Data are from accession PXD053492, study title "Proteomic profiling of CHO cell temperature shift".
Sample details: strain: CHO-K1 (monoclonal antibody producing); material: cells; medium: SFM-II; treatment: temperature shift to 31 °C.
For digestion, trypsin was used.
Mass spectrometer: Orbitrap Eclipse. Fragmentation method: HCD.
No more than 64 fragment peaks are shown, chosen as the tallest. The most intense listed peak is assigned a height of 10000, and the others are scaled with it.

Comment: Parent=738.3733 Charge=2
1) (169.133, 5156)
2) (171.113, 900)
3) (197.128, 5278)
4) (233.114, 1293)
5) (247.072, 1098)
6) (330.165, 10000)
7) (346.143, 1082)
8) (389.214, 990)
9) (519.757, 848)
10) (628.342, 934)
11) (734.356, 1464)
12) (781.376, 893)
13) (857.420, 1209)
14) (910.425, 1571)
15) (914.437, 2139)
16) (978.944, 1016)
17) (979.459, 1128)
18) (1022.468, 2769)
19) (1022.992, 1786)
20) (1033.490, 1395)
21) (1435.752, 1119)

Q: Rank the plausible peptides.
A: MDVLQFLEGIPVD
Reliability: 99%
Lower-ranked matches: none

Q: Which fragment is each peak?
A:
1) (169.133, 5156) none
2) (171.113, 900) none
3) (197.128, 5278) none
4) (233.114, 1293) y2
5) (247.072, 1098) b2
6) (330.165, 10000) y3
7) (346.143, 1082) b3
8) (389.214, 990) none
9) (519.757, 848) none
10) (628.342, 934) none
11) (734.356, 1464) b6
12) (781.376, 893) none
13) (857.420, 1209) none
14) (910.425, 1571) none
15) (914.437, 2139) none
16) (978.944, 1016) none
17) (979.459, 1128) none
18) (1022.468, 2769) none
19) (1022.992, 1786) none
20) (1033.490, 1395) b9
21) (1435.752, 1119) none